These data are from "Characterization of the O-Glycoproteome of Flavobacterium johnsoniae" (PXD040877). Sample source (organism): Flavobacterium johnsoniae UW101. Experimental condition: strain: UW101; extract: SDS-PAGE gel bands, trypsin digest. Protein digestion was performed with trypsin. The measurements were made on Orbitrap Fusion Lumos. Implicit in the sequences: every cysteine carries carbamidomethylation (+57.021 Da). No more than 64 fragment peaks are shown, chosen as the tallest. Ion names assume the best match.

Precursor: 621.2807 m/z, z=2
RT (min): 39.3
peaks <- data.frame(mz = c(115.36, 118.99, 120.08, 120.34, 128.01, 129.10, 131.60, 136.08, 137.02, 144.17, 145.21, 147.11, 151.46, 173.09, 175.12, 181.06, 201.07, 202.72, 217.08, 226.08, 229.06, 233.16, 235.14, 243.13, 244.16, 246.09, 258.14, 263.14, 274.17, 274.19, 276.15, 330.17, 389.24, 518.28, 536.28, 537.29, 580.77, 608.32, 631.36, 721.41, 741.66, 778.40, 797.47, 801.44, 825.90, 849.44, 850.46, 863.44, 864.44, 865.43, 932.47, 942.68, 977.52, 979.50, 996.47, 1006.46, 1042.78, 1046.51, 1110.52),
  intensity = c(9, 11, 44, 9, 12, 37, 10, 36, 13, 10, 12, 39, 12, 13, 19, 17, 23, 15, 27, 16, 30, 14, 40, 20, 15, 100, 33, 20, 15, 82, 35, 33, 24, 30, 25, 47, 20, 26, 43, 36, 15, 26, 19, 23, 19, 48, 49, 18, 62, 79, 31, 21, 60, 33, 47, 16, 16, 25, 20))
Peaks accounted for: 147.11 is y1 +K; 276.15 is y2 +E; 389.24 is y3 +I; 518.28 is y4 +E; 631.36 is y5 +L; 778.40 is y6 +M[Oxidation]; 865.43 is y7 +S; 996.47 is y8 +M; 1110.52 is y9 +N; 246.09 is b2 +MN; 129.10 is y1-H2O; 258.14 is y2-H2O; 932.47 is y8-CH4SO; 1046.51 is y9-CH4SO; 229.06 is b2-NH3
Best hit: MNMSM[Oxidation]LEIEK
Certainty: very likely, 95%
Mods: oxidation on M5 | Molecular formula: C50H88N12O18S3 | Calculated mass: 1240.5502 Da | Mass error: -2.7 ppm | Backbone bonds with an ion: 9 of 9 | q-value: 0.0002 | Species: Flavobacterium johnsoniae | Measured neutral mass: 1240.547 Da | Order not fixed by the main ion series: none